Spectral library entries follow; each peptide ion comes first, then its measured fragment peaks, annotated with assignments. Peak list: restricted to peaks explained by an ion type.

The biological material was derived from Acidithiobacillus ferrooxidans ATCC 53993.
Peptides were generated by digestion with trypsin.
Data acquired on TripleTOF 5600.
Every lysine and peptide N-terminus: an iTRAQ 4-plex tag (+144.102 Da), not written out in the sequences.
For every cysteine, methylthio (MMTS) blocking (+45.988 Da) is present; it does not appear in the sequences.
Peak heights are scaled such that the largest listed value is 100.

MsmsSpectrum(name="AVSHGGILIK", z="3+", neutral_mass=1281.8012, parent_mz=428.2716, data=[(110.074,45,"immonium H"),(145.111,14,"intact tag"),(188.153,9,"a(1)+"),(216.150,25,"b(1)+"),(261.153,6,"b(4)-H2O++"),(287.222,11,"a(2)+"),(291.217,100,"y(1)+"),(315.214,19,"b(2)+"),(365.194,3,"int. HGGI"),(374.253,11,"a(3)+"),(383.716,3,"b(7)++"),(384.236,41,"b(3)-H2O+"),(402.248,48,"b(3)+"),(404.301,69,"y(2)+"),(511.312,71,"a(4)+"),(517.380,44,"y(3)+"),(521.297,4,"b(4)-H2O+"),(539.306,42,"b(4)+"),(596.330,38,"b(5)+"),(630.465,5,"y(4)+"),(653.347,38,"b(6)+"),(687.488,7,"y(5)+"),(738.440,19,"a(7)+"),(744.508,12,"y(6)+"),(766.435,4,"b(7)+")])
Posterior probability: 99%

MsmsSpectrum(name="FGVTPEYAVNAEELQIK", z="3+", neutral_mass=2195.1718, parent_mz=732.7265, data=[(136.078,33,"immonium Y"),(242.147,7,"int. LQ"),(291.216,68,"y(1)+"),(315.127,8,"int. NAE"),(349.201,9,"b(2)+"),(390.165,9,"int. PEY"),(404.296,42,"y(2)+"),(420.268,27,"a(3)+"),(448.263,41,"b(3)+"),(514.344,14,"y(3)-H2O+"),(515.326,30,"y(3)-NH3+"),(531.301,61,"b(4)-H2O+"),(549.311,52,"b(4)+"),(645.435,20,"y(4)+"),(747.408,16,"a(6)+"),(756.471,13,"y(5)-H2O+"),(774.475,17,"y(5)+"),(775.404,100,"b(6)+"),(886.498,17,"y(6)-NH3+"),(903.517,15,"y(6)+"),(910.470,18,"a(7)+"),(938.473,8,"b(7)+"),(974.553,17,"y(7)+"),(1009.509,34,"b(8)+"),(1088.605,22,"y(8)+"),(1108.551,8,"b(9)+")])
Posterior probability: 99%

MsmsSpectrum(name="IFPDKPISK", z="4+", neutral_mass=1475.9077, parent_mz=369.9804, data=[(291.216,37,"y(1)+"),(360.237,6,"y(2)-H2O+"),(378.246,100,"y(2)+"),(388.229,4,"int. DK"),(405.262,22,"b(2)+"),(485.284,8,"b(6)-NH3++"),(491.329,18,"y(3)+"),(588.383,9,"y(4)+"),(617.338,15,"b(4)+"),(889.536,17,"b(5)+")])
Posterior probability: 99%

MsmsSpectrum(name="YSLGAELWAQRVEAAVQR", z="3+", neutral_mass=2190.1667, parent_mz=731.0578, data=[(159.092,28,"immonium W"),(175.120,43,"y(1)+"),(280.179,19,"a(1)+"),(286.150,20,"y(2)-NH3+"),(308.174,35,"b(1)+"),(395.205,34,"b(2)+"),(456.258,21,"y(4)-NH3+"),(473.283,22,"y(4)+"),(480.285,23,"a(3)+"),(508.280,27,"b(3)+"),(544.316,45,"y(5)+"),(565.303,29,"b(4)+"),(636.335,31,"b(5)+"),(673.361,31,"y(6)+"),(765.383,71,"b(6)+"),(772.419,43,"y(7)+"),(878.468,36,"b(7)+"),(890.464,22,"y(16)-NH3++"),(911.492,34,"y(8)-NH3+"),(1039.563,35,"y(9)-NH3+"),(1110.585,64,"y(10)-NH3+"),(1296.670,39,"y(11)-NH3+"),(1409.747,20,"y(12)-NH3+"),(1426.792,23,"y(12)+"),(1538.813,18,"y(13)-NH3+"),(1647.837,28,"b(13)+"),(1683.876,61,"y(15)+"),(1883.989,100,"y(17)+")])
Posterior probability: 99%

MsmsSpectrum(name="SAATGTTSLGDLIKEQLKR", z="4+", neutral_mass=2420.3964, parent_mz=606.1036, data=[(175.122,16,"y(1)+"),(232.143,29,"b(1)+"),(275.184,11,"a(2)+"),(286.141,23,"int. LGD"),(303.180,48,"b(2)+"),(346.219,26,"a(3)+"),(374.213,100,"b(3)+"),(402.245,18,"int. KE"),(457.252,57,"b(4)-H2O+"),(475.261,30,"b(4)+"),(514.267,39,"b(5)-H2O+"),(530.304,13,"int. KEQ"),(532.286,56,"b(5)+"),(560.390,12,"y(3)+"),(615.315,52,"b(6)-H2O+"),(633.325,24,"b(6)+"),(658.431,29,"y(8)++"),(688.453,25,"y(4)+"),(716.365,24,"b(7)-H2O+"),(734.386,9,"b(7)+"),(803.402,18,"b(8)-H2O+"),(817.489,34,"y(5)+"),(945.579,14,"y(14)++"),(1072.650,14,"y(6)-NH3+"),(1089.686,48,"y(6)+"),(1202.778,18,"y(7)+"),(1470.882,10,"y(10)-NH3+"),(1487.912,10,"y(10)+"),(1688.018,22,"y(12)+")])
Posterior probability: 99%

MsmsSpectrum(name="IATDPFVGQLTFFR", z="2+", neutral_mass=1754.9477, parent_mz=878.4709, data=[(120.082,1,"immonium F"),(175.120,2,"y(1)+"),(230.199,5,"a(1)+"),(258.193,7,"b(1)+"),(285.155,1,"int. VGQ"),(305.160,2,"y(2)-NH3+"),(322.186,1,"y(2)+"),(329.229,4,"b(2)+"),(344.194,2,"int. PFV"),(401.212,1,"int. PFVG"),(402.281,1,"a(3)+"),(412.260,6,"b(3)-H2O+"),(430.275,4,"b(3)+"),(452.226,1,"y(3)-NH3+"),(469.251,2,"y(3)+"),(527.290,5,"b(4)-H2O+"),(529.271,3,"int. PFVGQ"),(545.301,37,"b(4)+"),(570.298,2,"y(4)+"),(614.359,1,"a(5)+"),(642.352,3,"b(5)+"),(683.375,2,"y(5)+"),(789.419,4,"b(6)+"),(811.436,2,"y(6)+"),(851.433,1,"y(7)-NH3+"),(868.455,13,"y(7)+"),(888.486,2,"b(7)+"),(967.517,6,"y(8)+"),(1073.566,1,"b(9)+"),(1114.589,5,"y(9)+"),(1193.631,2,"y(10)-H2O+"),(1194.619,5,"y(10)-NH3+"),(1211.641,100,"y(10)+"),(1309.646,1,"y(11)-NH3+"),(1326.662,9,"y(11)+"),(1427.708,10,"y(12)+"),(1480.745,1,"y(13)-H2O+"),(1498.748,20,"y(13)+")])
Posterior probability: 99%